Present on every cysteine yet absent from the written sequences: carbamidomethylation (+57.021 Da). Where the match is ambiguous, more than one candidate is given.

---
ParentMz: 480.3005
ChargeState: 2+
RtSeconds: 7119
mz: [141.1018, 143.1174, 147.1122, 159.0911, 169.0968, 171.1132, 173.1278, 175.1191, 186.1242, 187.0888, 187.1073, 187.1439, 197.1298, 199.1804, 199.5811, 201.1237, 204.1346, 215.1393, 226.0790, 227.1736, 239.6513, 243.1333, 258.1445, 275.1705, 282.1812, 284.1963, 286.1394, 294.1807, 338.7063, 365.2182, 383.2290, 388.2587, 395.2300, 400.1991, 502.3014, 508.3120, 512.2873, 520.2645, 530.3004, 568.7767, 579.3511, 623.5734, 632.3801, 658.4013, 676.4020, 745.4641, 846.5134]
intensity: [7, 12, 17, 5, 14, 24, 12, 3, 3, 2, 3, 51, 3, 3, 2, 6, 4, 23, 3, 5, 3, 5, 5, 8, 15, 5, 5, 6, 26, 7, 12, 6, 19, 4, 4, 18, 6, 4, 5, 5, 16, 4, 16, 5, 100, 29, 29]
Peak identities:
PA-CO internal	141.1018
a2	143.1174
y1	147.1122
PA internal	169.0968
b2	171.1132
LT-CO internal	187.1439
LT-H2O internal	197.1298
LT internal	215.1393
LPA internal	282.1812
b3	284.1963
y2	294.1807
y6++	338.7063
PALT internal	383.2290
y3	395.2300
y4	508.3120
PALTF internal	530.3004
y5	579.3511
y6-H2O	658.4013
y6	676.4020
y8	846.5134
Candidate: IGLPALTFK (0.99)
PTMs: none
Calculated monoisotopic mass: 958.5852 Da
Precursor mass error: +1.3 ppm
Matched intensity: 71%
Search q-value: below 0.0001
Protein: FecR protein domain-containing protein (Bd3392, Q6MHZ2)
Protein positions: 346-354
Order not fixed by the main ion series: none

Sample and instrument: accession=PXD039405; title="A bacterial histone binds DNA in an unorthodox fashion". Recorded for this sample: organism: Bdellovibrio bacteriovorus; material: cells; extract: whole cell extract; method: Q Exactive, HCD, 120 min gradient. The sample was digested using trypsin. Spectra were acquired by HCD fragmentation.